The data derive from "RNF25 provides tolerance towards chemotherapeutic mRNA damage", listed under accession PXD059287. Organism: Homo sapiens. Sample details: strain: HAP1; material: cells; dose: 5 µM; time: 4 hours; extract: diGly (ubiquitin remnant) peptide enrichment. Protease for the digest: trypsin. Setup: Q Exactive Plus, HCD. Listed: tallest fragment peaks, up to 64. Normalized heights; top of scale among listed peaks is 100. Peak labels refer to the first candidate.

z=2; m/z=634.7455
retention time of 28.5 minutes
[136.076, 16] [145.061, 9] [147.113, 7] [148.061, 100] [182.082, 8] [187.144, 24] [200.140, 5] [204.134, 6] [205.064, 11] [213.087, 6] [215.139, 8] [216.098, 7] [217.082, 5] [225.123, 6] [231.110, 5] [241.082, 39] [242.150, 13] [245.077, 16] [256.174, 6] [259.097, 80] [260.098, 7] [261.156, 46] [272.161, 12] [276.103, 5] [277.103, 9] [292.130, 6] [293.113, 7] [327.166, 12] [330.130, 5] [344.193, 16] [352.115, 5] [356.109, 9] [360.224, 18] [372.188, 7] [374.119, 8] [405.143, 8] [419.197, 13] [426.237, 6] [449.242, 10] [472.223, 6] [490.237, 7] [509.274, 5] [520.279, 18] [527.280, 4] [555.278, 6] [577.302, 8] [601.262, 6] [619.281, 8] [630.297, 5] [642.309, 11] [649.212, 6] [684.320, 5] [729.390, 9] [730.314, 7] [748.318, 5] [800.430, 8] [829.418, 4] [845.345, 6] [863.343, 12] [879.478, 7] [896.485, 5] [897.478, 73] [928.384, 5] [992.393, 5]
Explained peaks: {"y1": 148.06, "a2": 187.14, "b2": 215.14, "y2-H2O": 259.10, "b3": 272.16, "int GM(+15.99)A": 276.10, "y2": 277.10, "int AEE": 330.13, "int EED-H2O": 356.11, "int EED": 374.12, "int GM(+15.99)AE": 405.14, "b4": 419.20, "b5-CH4SO": 426.24, "b5-H2O": 472.22, "b5": 490.24, "b6-CH4SO": 555.28, "b6-H2O": 601.26, "b6": 619.28, "b7-CH4SO": 684.32, "b7-H2O": 730.31, "b7": 748.32, "b8-H2O": 845.35, "b8": 863.34, "b9": 992.39}
Proposed peptide: TLGM(+15.99)AEEDEEE - secure
Modified residues: oxidation on M4
Formula: C49H77N11O26S
Theoretical neutral mass: 1267.4762 Da
Source protein: Metaxin-1 (MTX1, Q13505)
Residues: 456-466
Protein's organism: Homo sapiens